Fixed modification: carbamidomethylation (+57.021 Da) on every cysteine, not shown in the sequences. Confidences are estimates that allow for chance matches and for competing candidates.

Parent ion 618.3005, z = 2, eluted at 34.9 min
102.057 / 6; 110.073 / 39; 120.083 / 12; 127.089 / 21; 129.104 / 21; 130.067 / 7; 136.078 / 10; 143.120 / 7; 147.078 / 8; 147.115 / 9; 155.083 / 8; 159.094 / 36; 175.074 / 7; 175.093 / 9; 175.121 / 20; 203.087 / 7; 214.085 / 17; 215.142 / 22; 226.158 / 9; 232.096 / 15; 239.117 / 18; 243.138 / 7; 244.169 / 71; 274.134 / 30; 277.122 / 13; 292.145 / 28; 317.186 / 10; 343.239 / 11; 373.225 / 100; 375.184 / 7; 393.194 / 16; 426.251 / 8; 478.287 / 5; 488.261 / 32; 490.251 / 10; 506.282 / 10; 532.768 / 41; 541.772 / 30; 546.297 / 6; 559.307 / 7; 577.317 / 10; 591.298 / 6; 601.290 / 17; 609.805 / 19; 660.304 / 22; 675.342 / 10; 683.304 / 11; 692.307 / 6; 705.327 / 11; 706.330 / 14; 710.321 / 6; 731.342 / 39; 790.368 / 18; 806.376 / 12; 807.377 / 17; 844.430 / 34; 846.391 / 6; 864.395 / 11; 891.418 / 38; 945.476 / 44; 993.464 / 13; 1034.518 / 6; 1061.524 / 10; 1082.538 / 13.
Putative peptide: SSGLTDEEIER (highly likely, 90%)
Molecular formula: C49H82N14O23 | Monoisotopic mass: 1234.5677 Da | Matched intensity: 14% | Protein match: Chaperone protein DnaK (dnaK, A0A1D2KP24) | Position in protein: 474-484 | Species: Brochothrix thermosphacta | Precursor neutral mass: 1234.586 Da | Cleavage: one end was not made by the enzyme
Peak labels:
175.121	y1
546.297	y4
675.342	y5
790.368	y6
891.418	y7
1061.524	y9
175.074	b2
232.096	b3
214.085	b3-H2O
147.078	a2
102.057	E immonium

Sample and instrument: Experimental condition: material: bacterial cells; medium: meat simulation medium; time: exponential growth phase. Digestion enzyme: trypsin. Fragment spectra were generated by HCD and measured on Q Exactive HF-X.